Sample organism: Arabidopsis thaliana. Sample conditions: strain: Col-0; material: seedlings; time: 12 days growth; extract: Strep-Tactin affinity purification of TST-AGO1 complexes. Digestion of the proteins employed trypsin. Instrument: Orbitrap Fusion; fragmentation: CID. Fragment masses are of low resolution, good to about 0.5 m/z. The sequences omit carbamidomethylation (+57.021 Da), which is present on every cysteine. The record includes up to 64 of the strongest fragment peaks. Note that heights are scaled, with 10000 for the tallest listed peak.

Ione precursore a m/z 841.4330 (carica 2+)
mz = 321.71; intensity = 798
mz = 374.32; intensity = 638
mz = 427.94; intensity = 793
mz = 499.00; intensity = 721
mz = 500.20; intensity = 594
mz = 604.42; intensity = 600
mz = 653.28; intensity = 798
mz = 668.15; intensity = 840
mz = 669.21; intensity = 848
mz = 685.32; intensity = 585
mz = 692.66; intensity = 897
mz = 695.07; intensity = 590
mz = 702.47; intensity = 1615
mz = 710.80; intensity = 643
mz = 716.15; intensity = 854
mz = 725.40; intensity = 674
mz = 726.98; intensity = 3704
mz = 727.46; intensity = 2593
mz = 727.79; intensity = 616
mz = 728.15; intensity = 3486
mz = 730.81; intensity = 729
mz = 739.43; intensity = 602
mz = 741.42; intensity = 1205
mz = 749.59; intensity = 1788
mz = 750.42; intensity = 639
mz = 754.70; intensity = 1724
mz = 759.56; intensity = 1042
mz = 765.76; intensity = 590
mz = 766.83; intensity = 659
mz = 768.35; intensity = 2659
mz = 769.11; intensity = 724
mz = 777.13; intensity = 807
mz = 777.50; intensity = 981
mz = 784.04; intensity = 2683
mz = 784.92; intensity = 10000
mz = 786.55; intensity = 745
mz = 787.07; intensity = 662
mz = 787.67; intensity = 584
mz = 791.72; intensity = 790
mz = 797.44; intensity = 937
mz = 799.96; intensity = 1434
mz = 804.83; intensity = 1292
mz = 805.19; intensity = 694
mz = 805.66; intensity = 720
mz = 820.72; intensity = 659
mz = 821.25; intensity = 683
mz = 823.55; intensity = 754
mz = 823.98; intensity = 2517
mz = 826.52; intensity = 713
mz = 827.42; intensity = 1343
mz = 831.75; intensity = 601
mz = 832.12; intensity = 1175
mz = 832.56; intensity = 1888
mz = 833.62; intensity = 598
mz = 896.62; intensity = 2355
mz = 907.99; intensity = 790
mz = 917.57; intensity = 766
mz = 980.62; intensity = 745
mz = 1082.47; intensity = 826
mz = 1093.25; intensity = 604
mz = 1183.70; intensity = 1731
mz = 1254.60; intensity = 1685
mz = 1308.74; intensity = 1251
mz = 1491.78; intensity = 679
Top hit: ALDKATADGHNVDGGLK
Chance of being right: 99%
Elemental formula: C70H116N22O26
Monoisotopic mass: 1680.8431 Da
Share of listed intensity explained: 19%
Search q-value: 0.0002
Assigned peaks: 374.32 y4; 702.47 y7; 749.59 y15^2; 786.55 b8; 826.52 b9-NH3; 832.56 p-H2O^2; 896.62 y9; 980.62 b10; 1183.70 y12; 1254.60 y13; 1308.74 b13